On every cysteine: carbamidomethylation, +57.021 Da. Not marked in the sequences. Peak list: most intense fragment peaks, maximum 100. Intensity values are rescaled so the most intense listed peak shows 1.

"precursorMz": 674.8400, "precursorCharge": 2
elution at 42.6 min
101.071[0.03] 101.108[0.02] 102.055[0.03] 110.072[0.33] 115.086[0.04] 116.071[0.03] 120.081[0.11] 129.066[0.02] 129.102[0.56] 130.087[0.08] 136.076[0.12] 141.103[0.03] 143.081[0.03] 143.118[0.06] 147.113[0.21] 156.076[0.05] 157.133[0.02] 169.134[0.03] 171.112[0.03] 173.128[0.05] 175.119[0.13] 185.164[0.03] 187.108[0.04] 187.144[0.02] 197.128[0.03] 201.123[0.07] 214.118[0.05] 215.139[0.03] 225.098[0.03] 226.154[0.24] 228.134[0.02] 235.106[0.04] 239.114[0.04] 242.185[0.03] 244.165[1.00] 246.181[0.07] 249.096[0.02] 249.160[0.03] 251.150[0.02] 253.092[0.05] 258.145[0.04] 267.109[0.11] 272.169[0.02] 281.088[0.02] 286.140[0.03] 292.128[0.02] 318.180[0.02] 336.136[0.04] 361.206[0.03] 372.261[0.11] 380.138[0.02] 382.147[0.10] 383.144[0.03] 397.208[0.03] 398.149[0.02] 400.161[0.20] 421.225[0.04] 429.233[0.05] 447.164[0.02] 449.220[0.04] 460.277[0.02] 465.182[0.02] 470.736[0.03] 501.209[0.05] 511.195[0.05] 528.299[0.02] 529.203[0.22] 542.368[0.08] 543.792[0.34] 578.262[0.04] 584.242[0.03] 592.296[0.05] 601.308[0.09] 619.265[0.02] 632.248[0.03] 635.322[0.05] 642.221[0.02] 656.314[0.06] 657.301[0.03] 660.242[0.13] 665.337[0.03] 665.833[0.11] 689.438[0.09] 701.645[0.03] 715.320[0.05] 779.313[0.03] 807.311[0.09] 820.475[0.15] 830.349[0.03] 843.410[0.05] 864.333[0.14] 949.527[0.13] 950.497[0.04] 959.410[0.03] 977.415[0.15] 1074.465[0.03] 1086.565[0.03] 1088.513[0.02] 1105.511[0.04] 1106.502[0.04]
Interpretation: FDHEMFGLKPK - 99%
Modifications: none
Elemental formula: C63H93N15O16S
Error: +0.7 ppm
Share of listed intensity explained: 74%
Bond coverage: 10 of 10
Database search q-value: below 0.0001
Protein: Flavin-containing monooxygenase 5 (Fmo5, P97872)
Order not fixed by the main ion series: none
Fragment assignments:
| m/z | ion |
|---|---|
| 101.11 | imm(K) |
| 102.06 | imm(E) |
| 110.07 | imm(H) |
| 120.08 | imm(F) |
| 129.10 | y1-H2O |
| 130.09 | y1-NH3 |
| 143.12 | int GL-CO |
| 147.11 | y1 |
| 171.11 | int GL |
| 225.10 | int DH-CO |
| 226.15 | y2-H2O |
| 235.11 | a2 |
| 239.11 | int HE-CO |
| 242.19 | int LK |
| 244.17 | y2 |
| 249.10 | int HE-H2O |
| 253.09 | int DH |
| 267.11 | int HE |
| 318.18 | int FGL |
| 336.14 | int MFG |
| 372.26 | y3 |
| 380.14 | int HEM-H2O |
| 382.15 | b3-H2O |
| 398.15 | int HEM |
| 400.16 | b3 |
| 449.22 | int MFGL |
| 465.18 | int EMFG |
| 501.21 | a4 |
| 511.20 | b4-H2O |
| 529.20 | b4 |
| 542.37 | y5 |
| 543.79 | y9^2 |
| 592.30 | y10-H2O^2 |
| 601.31 | y10^2 |
| 632.25 | a5 |
| 660.24 | b5 |
| 665.83 | parent-H2O^2 |
| 689.44 | y6 |
| 779.31 | a6 |
| 807.31 | b6 |
| 820.48 | y7 |
| 864.33 | b7 |
| 949.53 | y8 |
| 959.41 | b8-H2O |
| 977.42 | b8 |
| 1086.57 | y9 |
| 1105.51 | b9 |

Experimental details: Biological source: Mus musculus. Sample details: strain: C57BL/6; material: jejunum enterocytes. The proteins were cleaved with trypsin. The fragmentation method was HCD.